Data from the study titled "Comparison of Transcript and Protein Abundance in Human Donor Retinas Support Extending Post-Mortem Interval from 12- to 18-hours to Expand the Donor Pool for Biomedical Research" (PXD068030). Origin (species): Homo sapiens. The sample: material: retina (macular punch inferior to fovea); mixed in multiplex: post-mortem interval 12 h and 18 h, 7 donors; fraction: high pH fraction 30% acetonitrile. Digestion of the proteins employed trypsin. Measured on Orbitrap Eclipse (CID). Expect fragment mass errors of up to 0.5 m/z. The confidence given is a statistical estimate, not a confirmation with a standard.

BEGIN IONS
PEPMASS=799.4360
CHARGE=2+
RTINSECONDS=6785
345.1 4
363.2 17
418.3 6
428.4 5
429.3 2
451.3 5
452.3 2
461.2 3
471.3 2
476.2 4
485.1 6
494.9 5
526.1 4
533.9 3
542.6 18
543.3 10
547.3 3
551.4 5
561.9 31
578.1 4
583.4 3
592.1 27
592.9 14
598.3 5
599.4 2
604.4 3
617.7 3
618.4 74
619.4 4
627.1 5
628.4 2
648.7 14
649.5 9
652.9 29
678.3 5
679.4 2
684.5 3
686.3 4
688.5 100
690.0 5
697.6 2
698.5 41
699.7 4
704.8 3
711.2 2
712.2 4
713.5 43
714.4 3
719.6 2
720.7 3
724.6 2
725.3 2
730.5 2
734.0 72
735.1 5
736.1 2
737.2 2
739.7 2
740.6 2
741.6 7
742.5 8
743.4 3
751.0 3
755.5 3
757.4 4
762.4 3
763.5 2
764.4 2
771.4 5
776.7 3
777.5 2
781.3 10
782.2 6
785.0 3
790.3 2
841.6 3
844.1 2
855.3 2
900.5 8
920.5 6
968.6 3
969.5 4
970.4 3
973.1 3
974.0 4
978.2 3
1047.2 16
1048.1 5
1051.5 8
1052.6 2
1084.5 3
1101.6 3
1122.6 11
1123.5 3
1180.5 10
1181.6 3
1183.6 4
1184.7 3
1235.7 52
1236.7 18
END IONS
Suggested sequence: [TMTpro]-LPLEYMAIC[Carbamidomethyl]AL
Assignment confidence: fairly confident
Mods: a TMTpro tag on the N-terminus and carbamidomethylation on C9
Bonds covered: 7 of 10
Protein match: Sister chromatid cohesion protein PDS5 homolog B (PDS5B, Q9NTI5)
Protein positions: 935-945
Protein's organism: Homo sapiens
Observed mass: 1596.857 Da
Cleavage: one end was not made by the enzyme
Marked peaks:
345.1 y3-H2O
363.2 y3
418.3 b1
476.2 y4
547.3 y5
628.4 b3
678.3 y6
679.4 y6 M+1
757.4 b4
920.5 b5
1051.5 b6
1052.6 b6 M+1
1122.6 b7
1123.5 b7 M+1
1180.5 y10
1181.6 y10 M+1
1235.7 b8
1236.7 b8 M+1